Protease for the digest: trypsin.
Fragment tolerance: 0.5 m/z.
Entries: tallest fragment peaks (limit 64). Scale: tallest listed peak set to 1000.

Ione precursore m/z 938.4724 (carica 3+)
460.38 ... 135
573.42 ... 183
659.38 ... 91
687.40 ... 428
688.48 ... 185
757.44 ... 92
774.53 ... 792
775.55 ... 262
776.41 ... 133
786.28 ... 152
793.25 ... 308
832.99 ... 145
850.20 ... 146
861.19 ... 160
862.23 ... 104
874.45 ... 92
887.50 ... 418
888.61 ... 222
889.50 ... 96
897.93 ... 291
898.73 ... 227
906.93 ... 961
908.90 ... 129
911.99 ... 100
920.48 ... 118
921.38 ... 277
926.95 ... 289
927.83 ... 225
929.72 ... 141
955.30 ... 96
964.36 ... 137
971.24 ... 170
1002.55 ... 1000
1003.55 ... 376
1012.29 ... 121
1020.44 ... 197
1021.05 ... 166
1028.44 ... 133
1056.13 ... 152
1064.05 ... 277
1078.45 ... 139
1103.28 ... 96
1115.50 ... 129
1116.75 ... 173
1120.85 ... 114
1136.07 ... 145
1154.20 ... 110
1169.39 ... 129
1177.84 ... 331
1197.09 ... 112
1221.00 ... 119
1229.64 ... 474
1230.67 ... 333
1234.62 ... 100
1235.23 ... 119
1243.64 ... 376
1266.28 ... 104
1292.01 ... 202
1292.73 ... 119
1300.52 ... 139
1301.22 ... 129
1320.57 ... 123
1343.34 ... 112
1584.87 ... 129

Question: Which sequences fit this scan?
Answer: VDGGGGTDTLKLEGGNLNLDLSNINNGR
Reliability: 0.99

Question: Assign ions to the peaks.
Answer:
- y4, 460.38
- y5, 573.42
- b8, 659.38
- y6, 687.40
- y6 iso1, 688.48
- y14^2 or y7-NH3, 757.44
- y7, 774.53
- y7 iso1, 775.55
- y15^2, 786.28
- b17^2, 793.25
- b18^2, 850.20
- y8, 887.50
- y8 iso1, 888.61
- y17^2 or b19^2, 906.93
- b20^2, 964.36
- y18^2, 971.24
- y9, 1002.55
- y9 iso1, 1003.55
- b21^2, 1020.44
- b22^2, 1064.05
- y20^2, 1078.45
- y10, 1115.50
- b24^2, 1177.84
- y11, 1229.64
- y11 iso1, 1230.67
- b13, 1243.64
- b17, 1584.87

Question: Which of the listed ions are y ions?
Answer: y4, y5, y6, y7, y8, y9, y10, y11, y15, y18 and y20.